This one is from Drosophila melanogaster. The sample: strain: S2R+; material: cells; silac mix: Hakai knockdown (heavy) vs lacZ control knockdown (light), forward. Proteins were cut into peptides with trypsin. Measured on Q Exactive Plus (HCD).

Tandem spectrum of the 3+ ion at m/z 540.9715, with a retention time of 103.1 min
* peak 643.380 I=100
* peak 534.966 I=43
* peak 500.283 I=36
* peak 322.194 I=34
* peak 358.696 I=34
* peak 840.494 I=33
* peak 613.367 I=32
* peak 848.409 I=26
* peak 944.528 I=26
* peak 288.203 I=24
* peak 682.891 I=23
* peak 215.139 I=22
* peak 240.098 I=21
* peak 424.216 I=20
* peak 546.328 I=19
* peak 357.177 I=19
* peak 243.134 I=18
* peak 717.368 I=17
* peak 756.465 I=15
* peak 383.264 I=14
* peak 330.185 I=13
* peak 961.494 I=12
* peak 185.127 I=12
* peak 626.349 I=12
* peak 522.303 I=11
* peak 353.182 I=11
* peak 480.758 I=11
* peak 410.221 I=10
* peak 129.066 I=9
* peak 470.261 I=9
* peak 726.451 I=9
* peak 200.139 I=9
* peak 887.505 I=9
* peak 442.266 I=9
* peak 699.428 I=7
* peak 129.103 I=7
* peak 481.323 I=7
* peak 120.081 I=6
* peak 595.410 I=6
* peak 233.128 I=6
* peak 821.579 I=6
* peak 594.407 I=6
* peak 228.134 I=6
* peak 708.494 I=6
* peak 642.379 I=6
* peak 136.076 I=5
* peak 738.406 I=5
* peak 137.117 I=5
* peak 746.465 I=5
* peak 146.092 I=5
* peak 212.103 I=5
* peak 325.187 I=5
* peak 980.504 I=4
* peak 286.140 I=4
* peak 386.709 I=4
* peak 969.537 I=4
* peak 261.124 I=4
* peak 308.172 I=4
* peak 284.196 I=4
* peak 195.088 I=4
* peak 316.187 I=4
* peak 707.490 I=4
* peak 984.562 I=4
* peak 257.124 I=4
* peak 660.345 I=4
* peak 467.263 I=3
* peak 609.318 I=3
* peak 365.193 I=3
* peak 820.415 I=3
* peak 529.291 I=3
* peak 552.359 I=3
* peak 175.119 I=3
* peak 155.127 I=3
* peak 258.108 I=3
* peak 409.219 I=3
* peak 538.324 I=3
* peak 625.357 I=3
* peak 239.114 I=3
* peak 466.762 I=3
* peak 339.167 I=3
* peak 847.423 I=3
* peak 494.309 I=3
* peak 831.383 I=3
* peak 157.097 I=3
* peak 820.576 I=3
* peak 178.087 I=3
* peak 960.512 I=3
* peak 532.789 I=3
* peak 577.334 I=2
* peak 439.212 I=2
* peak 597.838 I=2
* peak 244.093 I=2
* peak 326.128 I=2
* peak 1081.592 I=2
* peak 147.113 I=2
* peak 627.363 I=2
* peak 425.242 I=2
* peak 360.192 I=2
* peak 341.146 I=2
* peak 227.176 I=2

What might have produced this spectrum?
QQLGIHGMLPYVVR(+10.01)
Confidence: 99%

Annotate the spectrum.
| m/z | ion |
|---|---|
| 643.38 | y(5) |
| 534.97 | p-H2O+++ |
| 322.19 | y(5)++ |
| 358.70 | b(7)-H2O++ |
| 848.41 | b(8)-NH3 |
| 944.53 | y(8) |
| 682.89 | y(12)++ |
| 240.10 | b(2)-NH3 |
| 424.22 | b(8)-H2O++ |
| 546.33 | y(4) |
| 717.37 | b(7)-NH3 |
| 756.47 | y(6) |
| 383.26 | y(3) |
| 330.19 | b(6)-H2O++ |
| 961.49 | b(9)-NH3 |
| 185.13 | y(1) |
| 626.35 | y(11)++ |
| 522.30 | b(5)-H2O |
| 353.18 | b(3)-NH3 |
| 480.76 | b(9)-H2O++ |
| 887.51 | y(7) |
| 233.13 | PY-CO internal |
| 136.08 | immonium Y |
| 738.41 | y(13)-NH3++ |
| 261.12 | PY internal |
| 308.17 | GIH internal |
| 284.20 | y(2) |
| 195.09 | HG internal |
| 257.12 | b(2) |
| 660.35 | b(6)-NH3 |
| 365.19 | GIHG internal |
| 409.22 | b(4)-H2O |
| 239.11 | b(2)-H2O |
| 847.42 | b(8)-H2O |
| 960.51 | b(9)-H2O |
| 439.21 | IHGM internal |
| 597.84 | y(10)++ |
| 326.13 | HGM internal |
| 1081.59 | y(9) |
| 360.19 | PYV internal |